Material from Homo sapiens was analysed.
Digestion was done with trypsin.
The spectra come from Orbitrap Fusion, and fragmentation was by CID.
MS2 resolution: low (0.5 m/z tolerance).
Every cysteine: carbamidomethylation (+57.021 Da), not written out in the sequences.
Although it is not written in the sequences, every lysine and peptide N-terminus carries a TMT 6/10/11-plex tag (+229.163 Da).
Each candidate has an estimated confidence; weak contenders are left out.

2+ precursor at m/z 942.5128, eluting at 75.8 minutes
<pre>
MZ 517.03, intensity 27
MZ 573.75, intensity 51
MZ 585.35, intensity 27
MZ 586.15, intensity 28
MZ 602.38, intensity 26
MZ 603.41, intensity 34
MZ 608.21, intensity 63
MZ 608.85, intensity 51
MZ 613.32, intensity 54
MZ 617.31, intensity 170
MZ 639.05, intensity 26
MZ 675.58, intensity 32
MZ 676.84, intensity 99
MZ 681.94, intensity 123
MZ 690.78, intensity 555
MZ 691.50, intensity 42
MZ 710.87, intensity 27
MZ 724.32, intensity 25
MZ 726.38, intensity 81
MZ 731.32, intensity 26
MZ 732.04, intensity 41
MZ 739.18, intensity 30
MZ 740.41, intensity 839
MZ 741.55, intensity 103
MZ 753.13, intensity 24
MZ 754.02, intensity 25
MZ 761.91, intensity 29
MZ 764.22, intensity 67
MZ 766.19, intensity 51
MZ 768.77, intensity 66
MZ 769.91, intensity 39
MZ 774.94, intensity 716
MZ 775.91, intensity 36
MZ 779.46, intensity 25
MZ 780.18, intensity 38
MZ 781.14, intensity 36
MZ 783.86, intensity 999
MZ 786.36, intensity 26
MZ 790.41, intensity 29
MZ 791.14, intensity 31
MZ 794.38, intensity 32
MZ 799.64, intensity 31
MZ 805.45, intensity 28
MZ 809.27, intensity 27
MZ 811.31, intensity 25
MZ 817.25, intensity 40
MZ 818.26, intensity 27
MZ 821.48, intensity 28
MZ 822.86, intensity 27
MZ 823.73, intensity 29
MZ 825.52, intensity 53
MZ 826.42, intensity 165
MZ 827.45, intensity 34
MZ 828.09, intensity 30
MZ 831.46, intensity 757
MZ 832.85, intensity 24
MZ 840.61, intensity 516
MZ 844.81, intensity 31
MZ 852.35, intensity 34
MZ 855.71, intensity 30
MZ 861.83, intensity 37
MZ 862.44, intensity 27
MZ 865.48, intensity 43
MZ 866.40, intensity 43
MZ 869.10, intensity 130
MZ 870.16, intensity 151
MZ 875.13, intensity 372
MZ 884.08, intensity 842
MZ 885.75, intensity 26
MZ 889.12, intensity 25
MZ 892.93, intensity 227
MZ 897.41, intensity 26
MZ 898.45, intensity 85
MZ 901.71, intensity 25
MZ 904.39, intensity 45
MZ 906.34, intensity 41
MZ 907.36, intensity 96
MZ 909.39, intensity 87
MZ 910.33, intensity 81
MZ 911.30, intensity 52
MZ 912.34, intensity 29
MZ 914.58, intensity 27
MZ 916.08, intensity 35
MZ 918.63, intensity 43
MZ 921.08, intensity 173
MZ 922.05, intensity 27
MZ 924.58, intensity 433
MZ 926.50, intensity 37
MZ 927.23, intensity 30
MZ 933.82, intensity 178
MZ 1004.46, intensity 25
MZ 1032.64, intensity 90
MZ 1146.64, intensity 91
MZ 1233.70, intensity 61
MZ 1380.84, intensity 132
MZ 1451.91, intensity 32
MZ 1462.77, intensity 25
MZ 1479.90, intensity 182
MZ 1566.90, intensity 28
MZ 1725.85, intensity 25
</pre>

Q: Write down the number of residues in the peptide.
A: 14 residues in total.

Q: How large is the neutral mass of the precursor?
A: It is 1883.011 Da, since (m/z − 1.00728) × 2 gives that value.

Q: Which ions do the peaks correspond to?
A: 741.55 (b4), 1032.64 (b6 +QY), 1146.64 (b7 +N), 1233.70 (b8 +S), 617.31 (b8++), 1380.84 (b9 +F), 1479.90 (b10 +V), 740.41 (b10++), 1566.90 (b11 +S), 783.86 (b11++), 840.61 (b12++ +L), 884.08 (b13++ +S), 681.94 (b9-H2O++), 1462.77 (b10-NH3), 1451.91 (a10), 933.82 (p-H2O++)

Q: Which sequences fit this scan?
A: RNIQQYNSFVSLSV (99%)

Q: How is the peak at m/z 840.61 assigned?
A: The peak at m/z 840.61 belongs to b12++, i.e. the first 12 residues (RNIQQYNSFVSL), charge 2+.

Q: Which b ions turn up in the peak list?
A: b4, b6, b7, b8, b9, b10, b11, b12 and b13.

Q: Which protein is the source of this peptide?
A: cAMP-dependent protein kinase type I-alpha regulatory subunit (PRKAR1A, P10644), residues 368 to 381.

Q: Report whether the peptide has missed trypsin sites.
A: 1 missed: after R1.